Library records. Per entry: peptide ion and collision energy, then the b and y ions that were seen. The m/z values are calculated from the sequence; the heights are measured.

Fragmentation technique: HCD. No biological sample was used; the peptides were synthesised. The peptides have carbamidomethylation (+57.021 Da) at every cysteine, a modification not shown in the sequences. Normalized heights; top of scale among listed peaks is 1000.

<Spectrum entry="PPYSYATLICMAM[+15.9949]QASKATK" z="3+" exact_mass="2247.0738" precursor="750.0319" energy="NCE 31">
<x>147.11 195.11 248.16 319.20 358.18 440.73 445.21 447.29 476.25 534.32 541.77 605.36 621.79 678.33 679.31 733.42 780.36 880.46 893.44 902.44 945.96 951.49 1006.52 1027.49 1051.49 1076.02 1082.53 1166.56 1242.56</x>
<intensity>465 70 285 330 123 87 112 103 169 317 110 441 296 174 280 508 513 429 1000 115 161 456 816 183 122 160 262 203 355</intensity>
<label>"y1" "b2" "y2" "y3" "b3" "y8(2+)" "b4" "y4" "y9(2+)" "y5" "y10(2+)" "y6" "y11(2+)" "y12(2+)" "b6" "y7" "b7" "y8" "b8" "y16(2+)" "y17(2+)" "y9" "b9" "y18(2+)" "b19(2+)" "y19(2+)" "y10" "b10" "y11"</label>
</Spectrum>

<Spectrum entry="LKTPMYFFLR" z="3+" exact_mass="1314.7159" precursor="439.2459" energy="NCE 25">
<x>175.12 218.14 220.65 242.19 286.17 288.20 291.67 343.23 367.70 373.21 435.27 438.73 440.29 441.23 487.25 537.78 571.33 582.34 601.82 734.39 745.40 876.44 881.46 973.50 1028.53 1074.54</x>
<intensity>98 49 28 44 21 221 154 33 27 51 916 3 82 16 78 53 187 1000 61 106 434 23 21 37 2 4</intensity>
<label>"y1" "y3(2+)" "b4(2+)" "b2" "b5(2+)" "y2" "y4(2+)" "b3" "b6(2+)" "y5(2+)" "y3" "y6(2+)" "b4" "b7(2+)" "y7(2+)" "y8(2+)" "b5" "y4" "y9(2+)" "b6" "y5" "y6" "b7" "y7" "b8" "y8"</label>
</Spectrum>

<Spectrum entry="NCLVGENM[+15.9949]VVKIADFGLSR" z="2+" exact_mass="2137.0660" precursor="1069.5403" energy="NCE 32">
<x>175.12 275.08 388.16 432.26 487.23 579.32 694.35 765.39 826.43 878.47 932.50 1006.57 1105.64 1204.70 1651.85</x>
<intensity>234 1000 879 107 177 941 251 503 226 448 105 521 404 224 233</intensity>
<label>"y1" "b2" "b3" "y4" "b4" "y5" "y6" "y7" "y15(2+)" "y8" "y17(2+)" "y9" "y10" "y11" "y15"</label>
</Spectrum>

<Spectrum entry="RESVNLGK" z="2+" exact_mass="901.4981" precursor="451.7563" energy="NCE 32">
<x>147.11 204.13 293.65 317.22 373.18 472.25 586.29 699.38 756.40</x>
<intensity>443 538 46 129 49 214 1000 270 396</intensity>
<label>"y1" "y2" "b5(2+)" "y3" "b3" "b4" "b5" "b6" "b7"</label>
</Spectrum>

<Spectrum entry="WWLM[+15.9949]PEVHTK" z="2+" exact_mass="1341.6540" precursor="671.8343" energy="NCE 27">
<x>147.11 248.16 373.17 385.22 429.21 484.29 485.75 486.25 578.79 633.29 710.38 857.42 970.50 1156.58 1196.56</x>
<intensity>177 54 524 186 64 60 48 232 150 162 1000 337 895 128 56</intensity>
<label>"y1" "y2" "b2" "y3" "y7(2+)" "y4" "y8(2+)" "b3" "y9(2+)" "b4" "y6" "y7" "y8" "y9" "b9"</label>
</Spectrum>

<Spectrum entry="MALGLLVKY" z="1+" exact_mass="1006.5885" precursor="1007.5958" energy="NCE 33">
<x>203.08 310.18 316.17 373.19 409.24 486.27 522.33 599.36 635.41 692.43 698.43 805.52</x>
<intensity>140 465 116 741 171 1000 114 588 56 78 164 78</intensity>
<label>"b2" "y2" "b3" "b4" "y3" "b5" "y4" "b6" "y5" "y6" "b7" "y7"</label>
</Spectrum>

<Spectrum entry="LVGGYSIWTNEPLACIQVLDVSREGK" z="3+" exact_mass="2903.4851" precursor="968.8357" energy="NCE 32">
<x>147.11 204.13 213.16 270.18 327.20 489.28 490.27 576.31 577.30 675.38 737.89 790.41 842.96 903.49 907.48 964.50 1002.56 1015.02 1108.06 1130.62 1208.12 1220.59 1243.70 1403.73 1474.77 1684.91</x>
<intensity>364 194 418 131 230 175 178 512 169 818 184 729 778 1000 218 438 519 382 859 542 265 287 389 477 332 578</intensity>
<label>"y1" "y2" "b2" "b3" "b4" "y4" "b5" "y5" "b6" "y6" "y13(2+)" "y7" "y15(2+)" "y8" "y16(2+)" "y17(2+)" "y9" "y18(2+)" "y19(2+)" "y10" "y21(2+)" "b11" "y11" "y12" "y13" "y15"</label>
</Spectrum>

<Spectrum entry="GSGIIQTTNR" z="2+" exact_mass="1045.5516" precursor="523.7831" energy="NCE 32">
<x>145.06 175.12 202.08 289.16 310.16 315.17 366.70 390.21 423.25 428.25 451.76 491.26 495.27 556.31 619.32 657.36 732.40 845.48 902.51</x>
<intensity>30 63 40 37 16 259 66 105 5 48 4 420 4 8 790 3 1000 35 77</intensity>
<label>"b2" "y1" "b3" "y2" "y5(2+)" "b4" "y6(2+)" "y3" "y7(2+)" "b5" "y8(2+)" "y4" "y9(2+)" "b6" "y5" "b7" "y6" "y7" "y8"</label>
</Spectrum>

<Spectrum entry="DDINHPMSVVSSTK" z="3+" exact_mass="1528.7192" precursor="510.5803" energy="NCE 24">
<x>147.11 231.06 248.16 261.15 335.19 344.15 422.22 455.69 468.25 521.29 536.78 593.80 595.25 620.36 650.34 707.39 707.85 823.34 910.37 935.49 1009.44</x>
<intensity>43 254 22 44 26 19 162 18 64 260 179 806 29 49 1000 101 152 18 51 204 27</intensity>
<label>"y1" "b2" "y2" "y5(2+)" "y3" "b3" "y4" "b8(2+)" "y9(2+)" "y5" "y10(2+)" "y11(2+)" "b5" "y6" "y12(2+)" "y7" "y13(2+)" "b7" "b8" "y9" "b9"</label>
</Spectrum>

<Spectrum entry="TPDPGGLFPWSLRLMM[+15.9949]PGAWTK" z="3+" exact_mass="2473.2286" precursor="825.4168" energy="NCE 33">
<x>147.11 199.11 248.16 314.13 434.24 505.28 525.23 638.31 659.35 660.35 703.87 785.38 796.91 845.43 918.97 975.51 1004.02 1032.53 1081.06 1138.57 1689.86</x>
<intensity>345 481 465 1000 268 74 57 89 384 174 107 122 123 870 423 132 123 399 745 102 112</intensity>
<label>"y1" "b2" "y2" "b3" "y3" "y4" "b6" "b7" "y6" "y11(2+)" "y12(2+)" "b8" "y13(2+)" "y14(2+)" "y15(2+)" "y16(2+)" "y17(2+)" "y18(2+)" "y19(2+)" "y20(2+)" "y14"</label>
</Spectrum>